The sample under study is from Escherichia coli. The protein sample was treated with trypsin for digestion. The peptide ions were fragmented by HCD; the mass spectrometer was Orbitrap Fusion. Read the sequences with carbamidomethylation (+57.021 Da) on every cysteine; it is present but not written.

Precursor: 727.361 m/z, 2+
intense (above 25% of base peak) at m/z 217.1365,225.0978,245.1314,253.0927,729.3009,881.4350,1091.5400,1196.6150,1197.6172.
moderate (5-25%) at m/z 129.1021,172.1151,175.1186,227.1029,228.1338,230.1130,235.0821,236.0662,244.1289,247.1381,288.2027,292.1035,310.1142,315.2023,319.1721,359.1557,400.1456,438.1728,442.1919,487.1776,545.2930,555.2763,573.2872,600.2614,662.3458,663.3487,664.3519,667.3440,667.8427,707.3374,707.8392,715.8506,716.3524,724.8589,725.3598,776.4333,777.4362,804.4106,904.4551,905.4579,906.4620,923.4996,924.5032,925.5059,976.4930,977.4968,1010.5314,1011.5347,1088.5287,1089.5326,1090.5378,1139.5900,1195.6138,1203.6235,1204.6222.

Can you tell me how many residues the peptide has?
It has 13 residues.

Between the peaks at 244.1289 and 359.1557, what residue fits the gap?
The spacing of 115.0268 matches aspartate (D), whose residue mass is 115.0269.

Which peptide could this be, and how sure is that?
* KDDTIPAIISHDE: almost certain

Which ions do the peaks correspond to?
881.4350 = y8; 487.1776 = y4; 573.2872 = b5; 400.1456 = y3; 555.2763 = b5-H2O; 600.2614 = y5; 244.1289 = b2; 359.1557 = b3; 545.2930 = a5; 442.1919 = b4-H2O; 227.1029 = b2-NH3